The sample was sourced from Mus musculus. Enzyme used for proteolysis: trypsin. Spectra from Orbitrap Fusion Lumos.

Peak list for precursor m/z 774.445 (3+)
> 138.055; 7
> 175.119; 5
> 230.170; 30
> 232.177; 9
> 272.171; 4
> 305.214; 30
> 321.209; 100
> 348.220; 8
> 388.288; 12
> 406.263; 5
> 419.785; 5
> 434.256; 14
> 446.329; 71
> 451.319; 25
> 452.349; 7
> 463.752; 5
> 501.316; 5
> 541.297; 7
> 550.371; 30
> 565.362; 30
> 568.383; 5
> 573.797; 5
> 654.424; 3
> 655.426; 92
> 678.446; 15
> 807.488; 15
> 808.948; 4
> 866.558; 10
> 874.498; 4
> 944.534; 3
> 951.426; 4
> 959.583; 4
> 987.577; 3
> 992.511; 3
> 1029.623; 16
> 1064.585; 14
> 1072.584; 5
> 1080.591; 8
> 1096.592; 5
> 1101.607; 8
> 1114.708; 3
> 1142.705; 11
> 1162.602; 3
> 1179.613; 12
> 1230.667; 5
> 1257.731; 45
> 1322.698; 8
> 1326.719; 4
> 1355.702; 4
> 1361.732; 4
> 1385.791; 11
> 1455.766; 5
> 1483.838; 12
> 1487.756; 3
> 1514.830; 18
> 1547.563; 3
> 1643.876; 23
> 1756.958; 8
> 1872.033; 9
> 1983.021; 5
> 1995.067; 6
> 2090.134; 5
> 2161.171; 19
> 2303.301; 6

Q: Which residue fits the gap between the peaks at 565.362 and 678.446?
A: A gap of 113.084 fits leucine or isoleucine (L/I), residue mass 113.084.

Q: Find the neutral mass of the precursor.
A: That works out to 2320.313 Da: (m/z − 1.00728) × 3.

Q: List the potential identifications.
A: {"(+304.21)-EK(+304.21)YIDQEELNK(+304.21)": 0.99}

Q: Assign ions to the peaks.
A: 305.214 [tag ion]; 406.263 [a1]; 434.256 [b1]; 451.319 [y1]; 565.362 [y2]; 678.446 [y3]; 807.488 [y4]; 866.558 [b2]; 944.534 [y10²⁺]; 1029.623 [b3]; 1064.585 [y6]; 1114.708 [a4]; 1142.705 [b4]; 1179.613 [y7]; 1257.731 [b5]; 1385.791 [b6]; 1455.766 [y9]; 1514.830 [b7]; 1643.876 [b8]; 1756.958 [b9]

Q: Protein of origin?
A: Heat shock protein HSP 90-alpha (Hsp90aa1, P07901), residues 283 to 293; the same sequence is also encoded elsewhere (other genes: 1).

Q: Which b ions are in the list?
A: b1, b2, b3, b4, b5, b6, b7, b8 and b9.

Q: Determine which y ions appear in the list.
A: y1, y2, y3, y4, y6, y7, y9 and y10.

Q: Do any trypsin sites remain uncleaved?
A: Cleavage was missed after K2, for a total of 1.